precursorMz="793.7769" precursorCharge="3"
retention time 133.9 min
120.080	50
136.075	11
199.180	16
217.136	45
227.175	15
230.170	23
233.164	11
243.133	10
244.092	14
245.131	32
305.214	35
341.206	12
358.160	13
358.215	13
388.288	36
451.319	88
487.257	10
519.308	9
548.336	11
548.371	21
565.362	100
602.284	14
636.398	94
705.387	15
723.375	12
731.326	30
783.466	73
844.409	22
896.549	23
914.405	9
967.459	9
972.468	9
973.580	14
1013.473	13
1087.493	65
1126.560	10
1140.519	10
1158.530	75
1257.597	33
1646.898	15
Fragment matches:
| m/z | ion |
|---|---|
| 565.36 | y2 |
| 636.40 | y3 |
| 451.32 | y1 |
| 1158.53 | b10 |
| 783.47 | y4 |
| 1087.49 | b9 |
| 120.08 | imm F |
| 217.14 | a2 |
| 305.21 | cleaved tag |
| 1257.60 | b11 |
| 245.13 | b2 |
| 731.33 | b6 |
| 896.55 | y5 |
| 844.41 | b7 |
| 199.18 | internal LL-CO |
| 227.18 | internal LL |
| 602.28 | b5 |
| 244.09 | internal QD |
| 358.16 | internal LED |
| 358.22 | b3 |
| 548.34 | y2-NH3 |
| 243.13 | internal LE |
| 1140.52 | b10-H2O |
| 487.26 | b4 |
| 972.47 | b8 |
Proposed peptides:
1. MLLEDELQDAVLLLFANK[TMTpro]	near certain, 99%
Mods: a TMTpro tag on K18; Theoretical neutral mass: 2378.3092 Da; Intensity explained: 80%; Backbone bonds with an ion: 15 of 17; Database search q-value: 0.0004; Source protein: ADP-ribosylation factor 4 (Arf4, P61750); Location: 110-127; Organism: Mus musculus; Precursor neutral mass: 2378.309 Da

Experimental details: The sample derives from Mus musculus. Sample conditions: material: chondrocytes; extract: total protein (unenriched); fraction: 10. Peptides were generated by digestion with trypsin. Acquisition was done on Orbitrap Fusion Lumos.